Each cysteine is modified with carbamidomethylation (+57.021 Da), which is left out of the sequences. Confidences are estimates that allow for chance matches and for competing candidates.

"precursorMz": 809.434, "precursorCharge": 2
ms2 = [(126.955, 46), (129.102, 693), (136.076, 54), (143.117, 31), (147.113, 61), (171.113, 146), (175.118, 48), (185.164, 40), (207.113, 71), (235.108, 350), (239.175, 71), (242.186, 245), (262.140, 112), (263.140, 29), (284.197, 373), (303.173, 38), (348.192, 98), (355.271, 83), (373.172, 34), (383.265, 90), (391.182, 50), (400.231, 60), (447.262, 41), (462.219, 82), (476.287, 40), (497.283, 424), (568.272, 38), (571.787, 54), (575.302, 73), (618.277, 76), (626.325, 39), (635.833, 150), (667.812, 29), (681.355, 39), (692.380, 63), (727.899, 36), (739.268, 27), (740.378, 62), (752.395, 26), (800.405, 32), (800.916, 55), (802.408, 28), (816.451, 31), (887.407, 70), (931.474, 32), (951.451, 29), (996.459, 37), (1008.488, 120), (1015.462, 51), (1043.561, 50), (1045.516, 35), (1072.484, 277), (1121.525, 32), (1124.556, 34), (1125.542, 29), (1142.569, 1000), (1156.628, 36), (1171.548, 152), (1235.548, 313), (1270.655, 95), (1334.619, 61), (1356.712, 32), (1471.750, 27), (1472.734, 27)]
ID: YALKPNDQILAEDK
Est. probability: 90%
Also possible: none close
PTMs: none | Theoretical neutral mass: 1616.8410 Da | Explained intensity: 56% | Cleavages seen: 12 of 13 | Neutral mass: 1616.853 Da
Matched peaks:
y10	1142.569
y1-H2O	129.102
b2	235.108
internal LK	242.186
y11++	635.833
y2	262.140
b3	348.192
y11	1270.655
y4	462.219
y5	575.302
a2	207.113
y12++	692.380
y1	147.113
precursor-NH3++	800.916
immonium Y	136.076
y10++	571.787
y3	391.182
b9	1043.561
b4	476.287
internal PNDQIL	681.355
internal PNDQI	568.272
y13++	727.899
b10	1156.628
y9	1045.516
y10-H2O	1124.556
y3-H2O	373.172
y8	931.474
b12	1356.712
y7	816.451
y10-NH3	1125.542
b7	802.408
b13	1471.750
Probably mixed in: VALVYGQM(+15.99)NEPPGAR [z=2] - b2 171.113, y1 175.118, b3 284.197, b4 383.265, y4 400.231, y5 497.283, y6 626.325, y8 887.407, y9 1015.462, y10 1072.484, b10 1121.525, y11 1235.548, y12 1334.619

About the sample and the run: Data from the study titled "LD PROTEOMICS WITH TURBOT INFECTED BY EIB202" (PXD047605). Source species: Scophthalmus maximus. Liver homogenised in sucrose buffer, lipid droplets purified by ultracentrifugation and washing, proteins extracted; 4D label-free LC-MS/MS on Q Exactive HF. Digestion: trypsin. MS/MS on Q Exactive HF, fragmentation by HCD.